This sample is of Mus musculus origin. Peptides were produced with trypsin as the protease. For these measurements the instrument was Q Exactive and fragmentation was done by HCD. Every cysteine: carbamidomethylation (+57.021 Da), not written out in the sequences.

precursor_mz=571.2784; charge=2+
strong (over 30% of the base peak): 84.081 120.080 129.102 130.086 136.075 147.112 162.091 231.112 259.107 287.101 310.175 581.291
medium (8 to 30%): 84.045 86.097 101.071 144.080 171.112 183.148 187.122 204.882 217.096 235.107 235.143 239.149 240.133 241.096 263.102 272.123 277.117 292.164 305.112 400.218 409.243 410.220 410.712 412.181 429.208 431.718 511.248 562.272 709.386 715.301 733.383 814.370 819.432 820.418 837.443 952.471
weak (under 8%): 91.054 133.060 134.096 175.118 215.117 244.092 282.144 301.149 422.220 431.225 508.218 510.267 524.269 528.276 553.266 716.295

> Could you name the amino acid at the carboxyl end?
The residue is lysine (K).

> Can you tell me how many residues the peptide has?
Peptide length = 9 residues.

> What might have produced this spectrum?
[Acetyl]-FDQKGDVYK 0.90

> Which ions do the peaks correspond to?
{"y1": 147.112, "y2": 310.175, "y3": 409.243, "y4": 524.269, "y5": 581.291, "y6": 709.386, "y7": 837.443, "y8": 952.471, "b2": 305.112, "y1-18": 129.102, "y1-17": 130.086, "y2-18": 292.164, "y5-18^2": 282.144, "y7-18": 819.432, "y7-17": 820.418, "y7-18^2": 410.220, "y7-17^2": 410.712, "b2-18": 287.101, "b6-18": 715.301, "b7-18": 814.370, "a1": 162.091, "a2": 277.117, "p-18^2": 562.272, "int. DQ": 244.092, "int. GDV": 272.123, "int. KGD": 301.149, "int. KGDV": 400.218, "int. DQKG": 429.208, "Imm-Q-17": 84.045, "Imm-K-17": 84.081, "Imm-Q": 101.071, "Imm-F": 120.080, "Imm-Y": 136.075}

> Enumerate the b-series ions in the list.
b2.

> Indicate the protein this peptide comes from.
Lipoamide acyltransferase component of branched-chain alpha-keto acid dehydrogenase complex, mitochondrial (Dbt, P53395), residues 432 to 440.